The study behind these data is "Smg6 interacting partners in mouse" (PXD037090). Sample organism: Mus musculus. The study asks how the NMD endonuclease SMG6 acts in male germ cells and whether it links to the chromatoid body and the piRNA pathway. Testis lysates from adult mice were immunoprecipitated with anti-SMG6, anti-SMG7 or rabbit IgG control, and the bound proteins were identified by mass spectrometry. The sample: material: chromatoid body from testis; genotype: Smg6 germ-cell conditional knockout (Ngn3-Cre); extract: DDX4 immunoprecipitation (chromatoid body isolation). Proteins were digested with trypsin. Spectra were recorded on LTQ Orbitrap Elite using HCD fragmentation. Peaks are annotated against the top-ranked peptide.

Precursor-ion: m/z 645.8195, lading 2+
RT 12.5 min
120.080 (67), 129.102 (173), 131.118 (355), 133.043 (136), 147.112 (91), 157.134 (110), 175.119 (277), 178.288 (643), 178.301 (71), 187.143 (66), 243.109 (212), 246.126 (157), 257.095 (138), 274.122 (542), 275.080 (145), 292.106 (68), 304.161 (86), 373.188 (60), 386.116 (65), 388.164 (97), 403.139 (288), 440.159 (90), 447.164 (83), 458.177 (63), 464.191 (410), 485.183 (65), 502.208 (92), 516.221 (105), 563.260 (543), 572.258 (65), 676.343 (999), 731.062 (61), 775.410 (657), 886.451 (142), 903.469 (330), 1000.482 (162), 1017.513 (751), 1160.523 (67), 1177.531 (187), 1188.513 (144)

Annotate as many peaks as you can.
y1 +R: 175.12
y2 +E: 304.16
y3 +C[Carbamidomethyl]: 464.19
y4 +V: 563.26
y5 +L: 676.34
y6 +V: 775.41
y7 +Q: 903.47
y8 +N: 1017.51
b2 +IC[Carbamidomethyl]: 274.12
b3 +N: 388.16
b4 +Q: 516.22
y3-NH3: 447.16
y7-NH3: 886.45
y8-NH3: 1000.48
y9-NH3: 1160.52
a2: 246.13
NQ internal: 243.11
C[Carbamidomethyl]N internal: 275.08
LVC[Carbamidomethyl] internal: 373.19
C[Carbamidomethyl]NQ internal: 403.14
C[Carbamidomethyl]NQV internal: 502.21
imm. C(cam): 133.04

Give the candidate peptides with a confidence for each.
IC[Carbamidomethyl]NQVLVC[Carbamidomethyl]ER
ID confidence: very strong, 99%

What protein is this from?
Succinate--CoA ligase [ADP-forming] subunit beta, mitochondrial (Sucla2, Q9Z2I9), residues 151 to 160.

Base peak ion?
m/z 676.343 is identified as y5, representing the last 5 residues (LVCER), charge 1+.

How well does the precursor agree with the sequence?
Error +1.9 ppm vs. calculated m/z 645.8183.

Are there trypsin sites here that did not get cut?
None.